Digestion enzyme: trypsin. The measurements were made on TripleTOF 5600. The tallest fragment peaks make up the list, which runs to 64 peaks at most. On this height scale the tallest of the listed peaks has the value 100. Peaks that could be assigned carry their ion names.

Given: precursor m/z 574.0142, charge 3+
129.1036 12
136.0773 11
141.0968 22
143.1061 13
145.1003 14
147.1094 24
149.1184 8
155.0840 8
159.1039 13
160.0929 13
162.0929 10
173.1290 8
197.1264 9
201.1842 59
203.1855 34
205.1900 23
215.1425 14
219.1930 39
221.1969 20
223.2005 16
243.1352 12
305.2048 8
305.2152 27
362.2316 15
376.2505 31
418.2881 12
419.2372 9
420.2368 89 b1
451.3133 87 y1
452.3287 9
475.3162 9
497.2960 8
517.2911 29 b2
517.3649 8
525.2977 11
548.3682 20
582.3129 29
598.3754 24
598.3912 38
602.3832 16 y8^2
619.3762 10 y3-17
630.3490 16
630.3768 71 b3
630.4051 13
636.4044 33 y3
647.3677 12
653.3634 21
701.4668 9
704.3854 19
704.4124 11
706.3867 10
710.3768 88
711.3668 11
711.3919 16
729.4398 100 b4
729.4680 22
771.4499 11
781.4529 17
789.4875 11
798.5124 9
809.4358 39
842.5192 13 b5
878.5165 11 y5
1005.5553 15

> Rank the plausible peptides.
(itraq8)-DPLVIELGQK(itraq8)
Match confidence: 99%
Lower-ranked matches: none

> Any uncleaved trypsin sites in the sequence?
Missed sites: 0.

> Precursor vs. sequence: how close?
The calculated m/z equals 574.0203; accordingly, the error equals -10.7 ppm.

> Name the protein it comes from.
Peptidyl-prolyl cis-trans isomerase FKBP11 (Fkbp11, Q9D1M7), residues 81 to 90.

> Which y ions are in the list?
y1, y3, y5 and y8.